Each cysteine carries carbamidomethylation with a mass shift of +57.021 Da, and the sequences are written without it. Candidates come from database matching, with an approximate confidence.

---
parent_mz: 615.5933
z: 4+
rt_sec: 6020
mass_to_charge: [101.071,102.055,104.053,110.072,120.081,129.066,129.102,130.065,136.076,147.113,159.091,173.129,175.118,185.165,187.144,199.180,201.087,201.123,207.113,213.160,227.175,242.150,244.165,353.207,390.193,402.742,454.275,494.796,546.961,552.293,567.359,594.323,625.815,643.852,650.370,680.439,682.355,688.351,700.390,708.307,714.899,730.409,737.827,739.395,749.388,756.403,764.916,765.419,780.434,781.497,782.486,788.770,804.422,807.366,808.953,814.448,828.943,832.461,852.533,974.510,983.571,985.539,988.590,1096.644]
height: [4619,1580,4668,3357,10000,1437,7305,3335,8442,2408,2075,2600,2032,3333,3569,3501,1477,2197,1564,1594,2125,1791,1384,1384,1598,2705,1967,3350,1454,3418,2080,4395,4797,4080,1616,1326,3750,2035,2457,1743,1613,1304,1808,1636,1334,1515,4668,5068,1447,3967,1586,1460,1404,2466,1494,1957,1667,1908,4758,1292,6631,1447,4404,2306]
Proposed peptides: {"KKQNSFVAEAM(ox)LLMATILHLGK": "99%"}
Modified residues: oxidation on M11; Formula: C110H187N29O30S2; Calculated mass: 2458.3440 Da; Error: +0.0 ppm; Explained intensity: 41%; Source protein: Coatomer subunit beta (COPB1, P53618); Location: 576-597; Species: Homo sapiens; Residues whose order the peaks leave open: Q3-V7, A8-A10, H19-G21
Assignments: 147.113 [y1], 454.275 [y4], 567.359 [y5], 680.439 [y6], 781.497 [y7], 852.533 [y8], 983.571 [y9], 1096.644 [y10], 814.448 [y15 2+], 129.102 [b2 2+], 832.461 [b7], 552.293 [b10 2+], 625.815 [b11 2+], 682.355 [b12 2+], 804.422 [b14 2+], 101.071 [imm. Q], 102.055 [imm. E], 104.053 [imm. M], 110.072 [imm. H], 120.081 [imm. F]

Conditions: Organism: Homo sapiens. Sample details: extract: K-GG peptide immunoprecipitation; dose: 15 mg protein input. Proteolysis was carried out with trypsin. The fragments were produced by HCD.